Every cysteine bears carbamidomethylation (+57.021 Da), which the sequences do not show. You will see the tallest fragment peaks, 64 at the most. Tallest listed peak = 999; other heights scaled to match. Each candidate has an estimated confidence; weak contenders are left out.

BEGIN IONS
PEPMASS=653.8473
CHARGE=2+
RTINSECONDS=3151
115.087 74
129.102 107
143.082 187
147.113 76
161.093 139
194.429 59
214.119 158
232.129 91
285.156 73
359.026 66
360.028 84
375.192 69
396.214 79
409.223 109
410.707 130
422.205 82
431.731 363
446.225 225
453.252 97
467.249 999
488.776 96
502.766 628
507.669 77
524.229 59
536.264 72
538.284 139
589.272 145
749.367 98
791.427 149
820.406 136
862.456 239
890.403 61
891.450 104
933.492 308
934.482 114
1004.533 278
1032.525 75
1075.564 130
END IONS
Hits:
1. LAQQHAAAAAAAAAA (confidence 90%)
Chemical formula: C55H91N19O18 | Precursor error: +0.8 ppm | Intensity explained: 64% | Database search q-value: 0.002 | Precursor neutral mass: 1305.680 Da | Order not fixed by the main ion series: L1-A8
Ions assigned: 467.249 [b10++] | 502.766 [b11++] | 431.731 [b9++] | 933.492 [b10] | 1004.533 [b11] | 862.456 [b9] | 143.082 [y2-H2O] | 214.119 [y3-H2O] | 791.427 [b8] | 161.093 [y2] | 538.284 [b12++] | 1075.564 [b12] | 232.129 [y3] | 396.214 [b8++] | 285.156 [y4-H2O]

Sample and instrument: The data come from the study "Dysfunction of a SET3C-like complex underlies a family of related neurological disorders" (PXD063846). Taxon: Mus musculus. Sample conditions: strain: Flp-In T-REx 293; material: cells; genotype: TBLR1 knockout; treatment: bait: wild-type TBLR1-mCherry. enzyme=trypsin. Spectra were acquired by HCD fragmentation.